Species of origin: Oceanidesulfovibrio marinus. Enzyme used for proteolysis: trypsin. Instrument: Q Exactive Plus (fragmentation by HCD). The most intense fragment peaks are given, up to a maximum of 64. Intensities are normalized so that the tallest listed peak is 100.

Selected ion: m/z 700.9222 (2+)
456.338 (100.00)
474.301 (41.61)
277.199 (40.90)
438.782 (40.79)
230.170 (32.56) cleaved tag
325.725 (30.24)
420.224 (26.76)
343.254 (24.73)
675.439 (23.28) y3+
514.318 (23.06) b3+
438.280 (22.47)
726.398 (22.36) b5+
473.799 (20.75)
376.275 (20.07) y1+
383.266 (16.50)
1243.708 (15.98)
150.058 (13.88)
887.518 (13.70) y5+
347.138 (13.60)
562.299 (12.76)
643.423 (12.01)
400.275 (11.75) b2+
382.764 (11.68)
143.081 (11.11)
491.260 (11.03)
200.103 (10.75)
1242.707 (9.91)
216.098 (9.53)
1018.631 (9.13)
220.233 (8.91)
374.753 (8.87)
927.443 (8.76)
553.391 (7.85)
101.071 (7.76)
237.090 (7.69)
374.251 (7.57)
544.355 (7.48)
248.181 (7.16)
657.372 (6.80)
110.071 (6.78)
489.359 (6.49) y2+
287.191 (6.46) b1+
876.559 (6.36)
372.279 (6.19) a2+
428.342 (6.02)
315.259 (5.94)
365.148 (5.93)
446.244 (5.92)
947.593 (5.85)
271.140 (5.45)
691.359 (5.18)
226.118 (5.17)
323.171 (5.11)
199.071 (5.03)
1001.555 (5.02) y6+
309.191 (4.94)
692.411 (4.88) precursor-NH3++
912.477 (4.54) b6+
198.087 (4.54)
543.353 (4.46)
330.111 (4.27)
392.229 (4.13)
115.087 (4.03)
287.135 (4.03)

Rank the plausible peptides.
[TMT6plex]-GLNPDWLK[TMT6plex] 99%

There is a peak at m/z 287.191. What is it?
m/z 287.191 is identified as b1+, representing the first residue (G), charge 1+.